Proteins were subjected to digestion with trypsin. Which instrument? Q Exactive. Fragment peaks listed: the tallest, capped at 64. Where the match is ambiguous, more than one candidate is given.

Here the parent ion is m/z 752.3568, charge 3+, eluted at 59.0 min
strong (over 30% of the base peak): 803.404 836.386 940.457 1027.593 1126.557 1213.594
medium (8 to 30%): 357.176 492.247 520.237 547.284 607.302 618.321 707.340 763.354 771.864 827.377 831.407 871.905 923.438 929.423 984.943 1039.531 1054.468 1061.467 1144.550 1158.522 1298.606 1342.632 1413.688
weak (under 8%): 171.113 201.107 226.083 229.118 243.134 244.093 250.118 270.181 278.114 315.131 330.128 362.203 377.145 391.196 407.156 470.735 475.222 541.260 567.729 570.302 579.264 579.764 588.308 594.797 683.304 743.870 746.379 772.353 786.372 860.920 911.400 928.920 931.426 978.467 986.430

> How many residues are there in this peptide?
The peptide is 22 residues long.

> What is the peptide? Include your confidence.
GIVENAEEAESSVHGQAGQNTK 0.99

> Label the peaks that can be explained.
171.113 b2; 226.083 EN-H2O internal; 229.118 VE internal; 244.093 EN internal; 270.181 b3; 315.131 ENA internal; 330.128 AEE internal; 362.203 y3; 470.735 y9²⁺; 547.284 y5; 607.302 y12²⁺; 618.321 y6; 707.340 y14²⁺; 746.379 y7; 763.354 y15-NH3²⁺; 771.864 y15²⁺; 786.372 y8-NH3; 803.404 y8; 827.377 y16-H2O²⁺; 836.386 y16²⁺; 871.905 y17²⁺; 923.438 y9-NH3; 928.920 y18²⁺; 940.457 y9; 984.943 y19-NH3²⁺; 1039.531 y10; 1126.557 y11; 1213.594 y12; 1342.632 y13; 1413.688 y14

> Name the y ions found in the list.
y3, y5, y6, y7, y8, y9, y10, y11, y12, y13, y14, y15, y16, y17 and y18.

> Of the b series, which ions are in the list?
b2 and b3.